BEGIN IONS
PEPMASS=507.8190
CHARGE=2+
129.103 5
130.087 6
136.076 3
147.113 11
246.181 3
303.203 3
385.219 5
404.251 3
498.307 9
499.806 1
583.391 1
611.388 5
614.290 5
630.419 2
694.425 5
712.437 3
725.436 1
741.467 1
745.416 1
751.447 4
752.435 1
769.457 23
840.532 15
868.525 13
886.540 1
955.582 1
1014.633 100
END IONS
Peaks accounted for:
  129.103 y1-H2O
  130.087 y1-NH3
  147.113 y1
  246.181 y2
  303.203 y3
  385.219 b3
  404.251 y4
  498.307 b4
  583.391 a5
  611.388 b5
  630.419 y6
  694.425 b6-H2O
  712.437 b6
  741.467 a7
  751.447 b7-H2O
  752.435 b7-NH3
  769.457 b7
  840.532 a8
  868.525 b8
  1014.633 p
Matches:
1. RLDLITGVK (secure)
Modifications: none
Theoretical neutral mass: 1013.6233 Da
Mass error: +0.1 ppm
Explained intensity: 94%
Backbone bonds with an ion: 6 of 8
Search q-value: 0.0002
Species: Trichoplusia ni
Precursor neutral mass: 1013.623 Da

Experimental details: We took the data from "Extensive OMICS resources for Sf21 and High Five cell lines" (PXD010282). Species in the dataset: Spodoptera frugiperda and Trichoplusia ni. Recorded for this sample: strain: High Five; material: cells; extract: tryptic peptides, high pH reversed-phase prefractionated; method: MaxQuant Andromeda peak list, HCD FTMS. The sample was digested using trypsin. The software merged each recognised isotope cluster into one peak at charge 1.